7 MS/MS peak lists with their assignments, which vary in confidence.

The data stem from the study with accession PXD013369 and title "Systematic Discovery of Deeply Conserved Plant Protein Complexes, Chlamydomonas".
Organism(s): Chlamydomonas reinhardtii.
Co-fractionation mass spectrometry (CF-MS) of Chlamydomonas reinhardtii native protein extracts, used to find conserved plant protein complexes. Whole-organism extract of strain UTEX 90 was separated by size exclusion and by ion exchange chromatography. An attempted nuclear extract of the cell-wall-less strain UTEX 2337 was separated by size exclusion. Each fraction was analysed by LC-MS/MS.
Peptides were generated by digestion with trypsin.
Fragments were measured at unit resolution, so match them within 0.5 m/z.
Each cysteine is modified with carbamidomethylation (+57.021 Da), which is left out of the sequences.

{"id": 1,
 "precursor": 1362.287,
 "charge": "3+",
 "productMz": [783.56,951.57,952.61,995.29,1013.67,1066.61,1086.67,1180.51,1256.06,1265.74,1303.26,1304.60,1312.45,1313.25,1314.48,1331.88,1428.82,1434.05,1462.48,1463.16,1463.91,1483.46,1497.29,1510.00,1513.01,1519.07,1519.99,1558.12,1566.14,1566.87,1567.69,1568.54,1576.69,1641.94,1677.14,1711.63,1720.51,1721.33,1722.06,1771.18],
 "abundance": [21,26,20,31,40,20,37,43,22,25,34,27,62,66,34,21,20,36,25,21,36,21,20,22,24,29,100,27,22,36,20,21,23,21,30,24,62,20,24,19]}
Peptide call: AATGEDVSAEDLGGADLHCSTSGVTDHYAQ(deam)DEAHALAIAR as its M+2 isotope (prob. 0.85)
Matched peaks: 951.57 (y9), 1066.61 (y10), 1256.06 (y23²⁺), 1312.45 (y24²⁺), 1434.05 (y27²⁺), 1462.48 (y28²⁺), 1519.07 (y29²⁺), 1576.69 (y30²⁺), 1677.14 (y32²⁺), 1720.51 (y33²⁺), 1180.51 (y34³⁺), 1771.18 (b35²⁺), 1558.12 (b31-NH3²⁺ or b31-H2O²⁺), 1566.87 (y14 or b31²⁺), 952.61 (y9 iso1)

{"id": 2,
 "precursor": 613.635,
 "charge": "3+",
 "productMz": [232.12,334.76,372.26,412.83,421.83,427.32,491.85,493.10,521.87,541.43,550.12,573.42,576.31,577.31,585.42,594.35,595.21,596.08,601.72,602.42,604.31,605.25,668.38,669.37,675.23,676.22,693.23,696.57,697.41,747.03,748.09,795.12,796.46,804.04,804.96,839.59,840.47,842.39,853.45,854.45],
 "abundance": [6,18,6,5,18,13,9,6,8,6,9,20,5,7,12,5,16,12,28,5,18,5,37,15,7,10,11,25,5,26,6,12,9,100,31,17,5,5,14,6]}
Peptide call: CANTFVYEGGAPAGAPKK as its M+1 isotope (prob. 0.99)
Matched peaks: 372.26 (y3), 668.38 (y7), 334.76 (y7²⁺), 796.46 (y9), 853.45 (y10), 427.32 (y10²⁺), 491.85 (y11²⁺), 573.42 (y12²⁺), 696.57 (y14²⁺), 747.03 (y15²⁺), 804.04 (y16²⁺), 839.59 (y17²⁺), 232.12 (b2), 594.35 (b5), 693.23 (b6), 521.87 (b9²⁺), 550.12 (b10²⁺), 795.12 (y16-H2O²⁺), 576.31 (b5-H2O), 675.23 (b6-H2O), 676.22 (b6-NH3), 541.43 (b10-H2O²⁺), 669.37 (y7 iso1), 854.45 (y10 iso1)

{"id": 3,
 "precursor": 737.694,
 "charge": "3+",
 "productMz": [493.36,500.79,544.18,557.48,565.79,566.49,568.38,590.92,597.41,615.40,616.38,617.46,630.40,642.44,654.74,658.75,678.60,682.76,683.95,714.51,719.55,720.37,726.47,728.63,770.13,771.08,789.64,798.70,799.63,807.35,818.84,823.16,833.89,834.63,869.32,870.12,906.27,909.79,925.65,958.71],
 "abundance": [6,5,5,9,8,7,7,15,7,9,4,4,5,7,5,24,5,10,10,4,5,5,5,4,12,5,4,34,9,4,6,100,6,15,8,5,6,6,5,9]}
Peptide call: ASATAAAAGPSAGPLGGCSSPAPGAR as its M+1 isotope (prob. 0.60)
Matched peaks: 568.38 (y6), 642.44 (y14²⁺), 770.13 (y17²⁺), 798.70 (y18²⁺), 833.89 (y19²⁺), 544.18 (b7), 615.40 (b8), 616.38 (b8 iso1)

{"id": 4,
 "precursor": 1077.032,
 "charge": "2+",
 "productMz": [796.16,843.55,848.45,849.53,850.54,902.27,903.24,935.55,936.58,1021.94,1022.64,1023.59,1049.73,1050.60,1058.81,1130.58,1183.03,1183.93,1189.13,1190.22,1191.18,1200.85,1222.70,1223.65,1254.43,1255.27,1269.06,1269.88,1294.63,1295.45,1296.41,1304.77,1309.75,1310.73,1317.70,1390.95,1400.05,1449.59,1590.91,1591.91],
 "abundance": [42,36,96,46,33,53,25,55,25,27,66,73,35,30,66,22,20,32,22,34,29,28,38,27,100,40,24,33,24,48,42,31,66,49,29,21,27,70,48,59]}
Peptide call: GFEIDPALSSLSSPYTTNPR as its M+1 isotope (prob. 0.90)
Matched peaks: 848.45 (y7), 935.55 (y8), 1022.64 (y9), 1222.70 (y11), 1309.75 (y12), 1590.91 (y15), 796.16 (y15²⁺), 843.55 (b8), 1130.58 (b11), 1304.77 (b13), 849.53 (y7 iso1), 936.58 (y8 iso1), 1223.65 (y11 iso1), 1310.73 (y12 iso1), 1591.91 (y15 iso1)

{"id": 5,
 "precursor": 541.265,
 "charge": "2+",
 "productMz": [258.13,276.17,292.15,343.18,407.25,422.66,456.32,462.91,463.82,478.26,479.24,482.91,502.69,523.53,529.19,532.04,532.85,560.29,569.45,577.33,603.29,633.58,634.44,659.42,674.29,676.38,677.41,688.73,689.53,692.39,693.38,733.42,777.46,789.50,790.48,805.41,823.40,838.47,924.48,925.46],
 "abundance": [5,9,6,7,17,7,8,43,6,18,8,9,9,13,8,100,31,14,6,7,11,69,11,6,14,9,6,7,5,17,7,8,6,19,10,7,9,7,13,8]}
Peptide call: GVTMDVAMTR as its M+1 isotope (prob. 0.99)
Matched peaks: 276.17 (y2), 407.25 (y3), 478.26 (y4), 577.33 (y5), 692.39 (y6), 823.40 (y7), 924.48 (y8), 462.91 (y8²⁺), 603.29 (b6), 674.29 (b7), 560.29 (y5-NH3), 777.46 (a8), 532.04 (precursor-H2O²⁺), 479.24 (y4 iso1), 693.38 (y6 iso1), 925.46 (y8 iso1)

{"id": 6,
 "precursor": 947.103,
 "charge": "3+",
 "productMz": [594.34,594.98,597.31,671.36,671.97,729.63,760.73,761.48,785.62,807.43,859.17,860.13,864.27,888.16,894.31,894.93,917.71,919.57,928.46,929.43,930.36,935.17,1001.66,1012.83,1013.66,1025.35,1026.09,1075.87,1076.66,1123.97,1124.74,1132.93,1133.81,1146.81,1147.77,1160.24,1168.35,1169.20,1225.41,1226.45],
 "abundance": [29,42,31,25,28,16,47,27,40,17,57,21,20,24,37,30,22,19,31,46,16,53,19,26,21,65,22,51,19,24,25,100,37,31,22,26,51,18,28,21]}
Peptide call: TGSGSNANTFNAFNNPTAAGHSGGGFGGLR as its M+1 isotope (prob. 0.65); TGSGSNANTFNAFN(deam)NPTAAGHSGGGFGGLR (prob. 0.05); TGSGSNANTFNAFNN(deam)PTAAGHSGGGFGGLR (prob. 0.05); TGSGSNANTFN(deam)AFNNPTAAGHSGGGFGGLR (prob. 0.05)
The extra dalton could be deamidation or an isotope peak.
Matched peaks for the leading candidate: 807.43 (y9), 1001.66 (y11), 785.62 (y17²⁺), 859.17 (y18²⁺), 894.93 (y19²⁺), 1025.35 (y21²⁺), 1075.87 (y22²⁺), 1132.93 (y23²⁺), 1168.35 (y24²⁺), 1225.41 (y25²⁺), 919.57 (b19²⁺), 671.36 (y15²⁺ or b8-H2O)

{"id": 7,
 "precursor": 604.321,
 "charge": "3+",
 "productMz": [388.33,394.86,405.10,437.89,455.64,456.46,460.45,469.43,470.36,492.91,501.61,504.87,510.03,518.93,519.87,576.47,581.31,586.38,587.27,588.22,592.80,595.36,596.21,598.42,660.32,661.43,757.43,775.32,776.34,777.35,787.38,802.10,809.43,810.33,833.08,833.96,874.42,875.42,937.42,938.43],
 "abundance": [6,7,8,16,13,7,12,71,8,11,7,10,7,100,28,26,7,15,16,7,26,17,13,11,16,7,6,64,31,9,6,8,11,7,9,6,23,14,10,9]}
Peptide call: KAHLMEVQVN(deam)GGTVAQK (prob. 0.85)
Matched peaks: 660.32 (y7), 775.32 (y8), 388.33 (y8²⁺), 874.42 (y9), 437.89 (y9²⁺), 501.61 (y10²⁺), 581.31 (b5), 809.43 (b7), 405.10 (b7²⁺), 937.42 (b8), 469.43 (b8²⁺), 518.93 (b9²⁺), 576.47 (b10²⁺), 757.43 (y8-H2O), 492.91 (y10-H2O²⁺), 833.08 (b16²⁺ or y16-H2O²⁺), 598.42 (precursor-H2O³⁺), 661.43 (y7 iso1), 776.34 (y8 iso1), 810.33 (b7 iso1), 875.42 (y9 iso1)